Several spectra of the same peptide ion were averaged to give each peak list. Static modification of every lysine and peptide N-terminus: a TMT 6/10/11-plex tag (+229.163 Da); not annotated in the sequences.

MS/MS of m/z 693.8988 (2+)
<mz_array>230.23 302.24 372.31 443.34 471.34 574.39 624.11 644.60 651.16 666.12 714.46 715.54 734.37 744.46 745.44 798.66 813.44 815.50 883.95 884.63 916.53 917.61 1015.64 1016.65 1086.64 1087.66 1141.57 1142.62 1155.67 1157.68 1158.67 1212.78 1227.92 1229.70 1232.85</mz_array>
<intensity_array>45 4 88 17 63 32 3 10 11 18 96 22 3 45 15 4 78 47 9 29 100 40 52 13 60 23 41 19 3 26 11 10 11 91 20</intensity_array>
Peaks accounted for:
ion	m/z
y5	574.39
y7 +AV	744.46
y8 +A	815.50
y9 +T	916.53
y10 +V	1015.64
y11 +A	1086.64
b2 +AA	372.31
b3 +V	471.34
b6 +TAA	714.46
b7 +V	813.44
b8 +A	884.63
b10 +QE	1141.57
b11 +A	1212.78
a3	443.34
b6 iso1	715.54
y7 iso1	745.44
y9 iso1	917.61
y10 iso1	1016.65
y11 iso1	1087.66
b10 iso1	1142.62
Proposed sequence: AAVTAAVAQEAR
How sure: near certain
Theoretical neutral mass: 1385.7830 Da; Intensity explained: 77%; Source protein: Peroxidase 70 (PER70, A5H452); Organism: Zea mays; Stretches of unproven order: Q9-E10

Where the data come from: Sampled organism(s): Zea mays. Fragment ions were generated by CID. Fragment masses are of low resolution, good to about 0.5 m/z.